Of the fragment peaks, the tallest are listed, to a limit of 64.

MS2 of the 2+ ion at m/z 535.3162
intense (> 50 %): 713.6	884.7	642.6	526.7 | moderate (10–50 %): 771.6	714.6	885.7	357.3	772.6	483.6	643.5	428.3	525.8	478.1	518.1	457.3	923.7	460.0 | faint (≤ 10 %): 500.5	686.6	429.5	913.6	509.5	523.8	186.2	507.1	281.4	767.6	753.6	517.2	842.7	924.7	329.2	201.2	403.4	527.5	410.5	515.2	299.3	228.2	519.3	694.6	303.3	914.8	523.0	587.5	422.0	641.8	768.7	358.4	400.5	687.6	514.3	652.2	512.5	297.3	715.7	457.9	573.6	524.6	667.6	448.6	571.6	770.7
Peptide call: GKLEPLEGVK (firm)
Theoretical neutral mass: 1068.6179 Da
Explained intensity: 48%
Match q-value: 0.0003
From protein: Superoxide dismutase copper chaperone (SELMODRAFT_235533, D8SYM3)
Position in protein: 15-24
Species: Selaginella moellendorffii
Residues the ladder does not order: G1-K2, P5-E7, G8-V9
Ions assigned:
ion	m/z
b2	186.2
b3-H2O	281.4
b3	299.3
y3	303.3
a4	400.5
b4-H2O	410.5
b4	428.3
precursor-H2O^2	526.7
y6	642.6
y6 iso1	643.5
y7-H2O	753.6
b7	767.6
b7 iso1	768.7
y7	771.6
y7 iso1	772.6
y8	884.7
y8 iso1	885.7
b9	923.7
b9 iso1	924.7

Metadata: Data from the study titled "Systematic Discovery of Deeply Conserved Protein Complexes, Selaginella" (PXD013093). Derived from Selaginella moellendorffii. The sample: run type: fraction series; material: green tissue; extract: native protein extract, size exclusion chromatography; fraction: SEC fraction 26. The protease used was trypsin. The instrument in this experiment was Orbitrap Fusion Lumos. Low-resolution MS/MS; allow 0.5 m/z on fragment masses.